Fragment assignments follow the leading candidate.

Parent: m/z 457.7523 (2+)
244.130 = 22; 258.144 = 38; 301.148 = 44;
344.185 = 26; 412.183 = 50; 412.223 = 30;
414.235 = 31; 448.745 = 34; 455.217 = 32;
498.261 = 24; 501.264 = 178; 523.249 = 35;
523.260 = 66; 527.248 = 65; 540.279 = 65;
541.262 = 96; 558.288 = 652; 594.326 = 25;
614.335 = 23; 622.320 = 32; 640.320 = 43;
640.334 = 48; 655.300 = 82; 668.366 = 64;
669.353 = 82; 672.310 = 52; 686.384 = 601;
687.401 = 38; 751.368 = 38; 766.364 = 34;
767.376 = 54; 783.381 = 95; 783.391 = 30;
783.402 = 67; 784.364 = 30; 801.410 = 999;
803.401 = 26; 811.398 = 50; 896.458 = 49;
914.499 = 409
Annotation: 801.410 [y7], 558.288 [y5], 686.384 [y6], 914.499 [precursor], 501.264 [y4], 541.262 [y5-NH3], 669.353 [y6-NH3], 783.402 [y7-H2O], 540.279 [y5-H2O], 668.366 [y6-H2O], 412.183 [int(GPEQ)], 640.334 [b6], 301.148 [int(DKG)], 751.368 [b7-NH3], 258.144 [y2-NH3], 448.745 [precursor-H2O++], 622.320 [b6-H2O], 414.235 [b4], 244.130 [int(DK)]
Interpretation: IDKGPEQK, 99%
PTMs: none; Mass error: +3.4 ppm; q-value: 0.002; Neutral mass: 913.490 Da; Order not fixed by the main ion series: P5-E6, Q7-K8

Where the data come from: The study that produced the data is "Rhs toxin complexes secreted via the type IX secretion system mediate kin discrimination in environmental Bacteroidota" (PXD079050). The sample analysed here came from Chryseobacterium nematophagum. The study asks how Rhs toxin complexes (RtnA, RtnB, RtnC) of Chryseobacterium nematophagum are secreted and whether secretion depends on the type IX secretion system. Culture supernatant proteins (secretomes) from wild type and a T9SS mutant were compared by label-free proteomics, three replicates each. Sample conditions: material: culture supernatant (secreted proteins); genotype: wild type; time: overnight culture; extract: TCA precipitation. Digested with trypsin. Which instrument? timsTOF HT.